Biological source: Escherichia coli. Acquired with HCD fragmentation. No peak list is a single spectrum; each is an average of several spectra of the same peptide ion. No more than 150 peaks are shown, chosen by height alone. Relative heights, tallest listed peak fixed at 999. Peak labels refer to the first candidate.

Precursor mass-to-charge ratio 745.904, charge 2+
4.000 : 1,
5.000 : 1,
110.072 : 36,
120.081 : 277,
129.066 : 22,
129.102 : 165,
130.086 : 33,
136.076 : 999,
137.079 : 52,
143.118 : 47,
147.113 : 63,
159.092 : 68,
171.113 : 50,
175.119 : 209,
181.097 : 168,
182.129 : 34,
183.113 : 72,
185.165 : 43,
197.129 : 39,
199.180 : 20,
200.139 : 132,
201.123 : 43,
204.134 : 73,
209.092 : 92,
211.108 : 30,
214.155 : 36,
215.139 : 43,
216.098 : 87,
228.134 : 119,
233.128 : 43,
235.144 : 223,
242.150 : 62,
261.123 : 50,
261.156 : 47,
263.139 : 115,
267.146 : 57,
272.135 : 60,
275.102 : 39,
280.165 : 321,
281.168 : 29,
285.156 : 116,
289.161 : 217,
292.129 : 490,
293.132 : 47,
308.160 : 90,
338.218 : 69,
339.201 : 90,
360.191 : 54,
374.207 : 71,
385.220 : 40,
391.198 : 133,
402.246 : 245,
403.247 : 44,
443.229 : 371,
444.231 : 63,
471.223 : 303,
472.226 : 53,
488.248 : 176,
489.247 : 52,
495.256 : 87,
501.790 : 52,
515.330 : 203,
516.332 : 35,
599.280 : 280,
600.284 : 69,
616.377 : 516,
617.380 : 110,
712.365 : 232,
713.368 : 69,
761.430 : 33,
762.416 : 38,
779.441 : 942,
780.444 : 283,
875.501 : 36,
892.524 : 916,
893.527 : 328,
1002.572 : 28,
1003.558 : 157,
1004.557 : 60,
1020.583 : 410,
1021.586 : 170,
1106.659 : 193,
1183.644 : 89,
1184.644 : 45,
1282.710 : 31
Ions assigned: 175.12 = y1 +R, 289.16 = y2 +N, 402.25 = y3 +L, 515.33 = y4 +L, 616.38 = y5 +T, 779.44 = y6 +Y, 892.52 = y7 +L, 1020.58 = y8 +Q, 1183.64 = y9 +Y, 1282.71 = y10 +V, 209.09 = b2 +Q[Gln->pyro-Glu]P, 308.16 = b3 +V, 471.22 = b4 +Y, 599.28 = b5 +Q, 712.37 = b6 +L, 272.14 = y2-NH3, 385.22 = y3-NH3, 761.43 = y6-H2O, 762.42 = y6-NH3, 875.50 = y7-NH3, 1002.57 = y8-H2O, 1003.56 = y8-NH3, 501.79 = y8-H2O 2+, 181.10 = a2, 280.17 = a3, 443.23 = a4, 197.13 = int. PV, 200.14 = int. LN-CO, 214.16 = int. QL-CO, 215.14 = int. TL, 228.13 = int. LN, 235.14 = int. VY-CO, 242.15 = int. QL, 263.14 = int. VY, 292.13 = int. YQ, 360.19 = int. PVY, 391.20 = int. VYQ, 488.25 = int. PVYQ, 136.08 = immonium Y, 137.08 = immonium Y 13C, 281.17 = a3 13C, 293.13 = int. YQ 13C, 403.25 = y3 13C, 444.23 = a4 13C, 472.23 = b4 13C, 489.25 = int. PVYQ 13C, 516.33 = y4 13C, 600.28 = b5 13C, 617.38 = y5 13C, 713.37 = b6 13C, 780.44 = y6 13C, 893.53 = y7 13C, 1004.56 = y8-NH3 13C, 1021.59 = y8 13C, 1184.64 = y9 13C
Best match: Q[Gln->pyro-Glu]PVYQLYTLLNR (almost certain, 99%)
Modified residues: cyclisation to pyroglutamate on Q1; Monoisotopic mass: 1489.7929 Da; Bonds covered: 10 of 11; Source protein: Probable ketoamine kinase YniA (yniA, P77739); Residues whose order the peaks leave open: Q1-P2